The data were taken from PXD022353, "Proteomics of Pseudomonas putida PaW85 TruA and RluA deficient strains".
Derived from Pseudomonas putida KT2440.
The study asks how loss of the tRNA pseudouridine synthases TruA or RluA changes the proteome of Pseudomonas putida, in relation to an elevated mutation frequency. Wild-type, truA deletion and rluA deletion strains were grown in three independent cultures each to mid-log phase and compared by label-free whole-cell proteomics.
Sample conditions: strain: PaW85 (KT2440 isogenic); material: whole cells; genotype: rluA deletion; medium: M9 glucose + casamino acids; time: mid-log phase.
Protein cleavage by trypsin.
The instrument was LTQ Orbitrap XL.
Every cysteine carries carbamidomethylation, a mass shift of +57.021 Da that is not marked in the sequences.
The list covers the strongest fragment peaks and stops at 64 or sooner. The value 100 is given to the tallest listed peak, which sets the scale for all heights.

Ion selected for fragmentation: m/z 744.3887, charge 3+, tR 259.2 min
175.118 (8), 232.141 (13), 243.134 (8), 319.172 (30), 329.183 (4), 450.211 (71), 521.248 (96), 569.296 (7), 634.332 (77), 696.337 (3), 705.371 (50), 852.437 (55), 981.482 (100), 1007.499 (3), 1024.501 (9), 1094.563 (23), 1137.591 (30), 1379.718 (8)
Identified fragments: y1 (175.118) | y2 (232.141) | int. IE (243.134) | y3 (319.172) | int. LTN (329.183) | y4 (450.211) | y5 (521.248) | y6 (634.332) | b6 (696.337) | y7 (705.371) | y8 (852.437) | y9 (981.482) | b9 (1024.501) | y10 (1094.563) | b10 (1137.591) | b12 (1379.718)
Interpretation: YSQGFLLTNLIEFALAMSGR
Estimated confidence: 0.99
Next best: none close
Mods: none; Theoretical neutral mass: 2230.1456 Da; Precursor error: -0.6 ppm; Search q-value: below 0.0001; Protein match: Uncharacterized protein (PP_5576, A0A140FWC7); Taxon: Pseudomonas putida; Order not fixed by the main ion series: Y1-L6, L7-N9